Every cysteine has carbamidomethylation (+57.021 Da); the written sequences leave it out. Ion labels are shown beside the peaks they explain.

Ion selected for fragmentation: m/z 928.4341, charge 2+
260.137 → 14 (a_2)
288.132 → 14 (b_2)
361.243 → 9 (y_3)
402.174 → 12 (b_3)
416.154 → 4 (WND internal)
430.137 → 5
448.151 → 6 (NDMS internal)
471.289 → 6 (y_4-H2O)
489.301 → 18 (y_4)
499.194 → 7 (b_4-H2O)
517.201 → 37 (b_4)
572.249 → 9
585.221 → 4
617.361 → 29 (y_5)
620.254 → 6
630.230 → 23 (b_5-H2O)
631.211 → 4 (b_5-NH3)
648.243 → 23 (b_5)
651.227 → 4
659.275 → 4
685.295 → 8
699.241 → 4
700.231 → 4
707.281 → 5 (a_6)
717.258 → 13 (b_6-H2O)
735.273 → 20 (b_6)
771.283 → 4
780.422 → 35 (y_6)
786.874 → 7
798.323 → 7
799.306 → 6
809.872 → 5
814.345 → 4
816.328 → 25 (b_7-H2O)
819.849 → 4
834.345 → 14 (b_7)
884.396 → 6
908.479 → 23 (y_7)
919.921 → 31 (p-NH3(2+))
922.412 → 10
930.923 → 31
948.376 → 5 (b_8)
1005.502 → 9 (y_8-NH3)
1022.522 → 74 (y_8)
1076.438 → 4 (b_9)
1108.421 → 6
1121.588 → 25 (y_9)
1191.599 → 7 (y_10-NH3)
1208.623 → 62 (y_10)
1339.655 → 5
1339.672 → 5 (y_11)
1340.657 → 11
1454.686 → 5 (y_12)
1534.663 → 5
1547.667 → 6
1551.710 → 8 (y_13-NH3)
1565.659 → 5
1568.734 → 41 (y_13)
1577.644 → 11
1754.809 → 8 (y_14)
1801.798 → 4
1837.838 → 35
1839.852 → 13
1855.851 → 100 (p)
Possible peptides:
1. TWNDMSVNQYQQTLK - 99%
Formula: C80H122N22O27S; Theoretical neutral mass: 1854.8570 Da; Precursor error: -1.8 ppm; Intensity explained: 76%; Backbone bonds with an ion: 12 of 14; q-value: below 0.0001; Measured neutral mass: 1854.854 Da; Order taken from the database: T13-K15

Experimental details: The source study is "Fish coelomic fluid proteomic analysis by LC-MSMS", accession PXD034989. Proteolysis: trypsin. Instrument for these spectra: timsTOF Pro.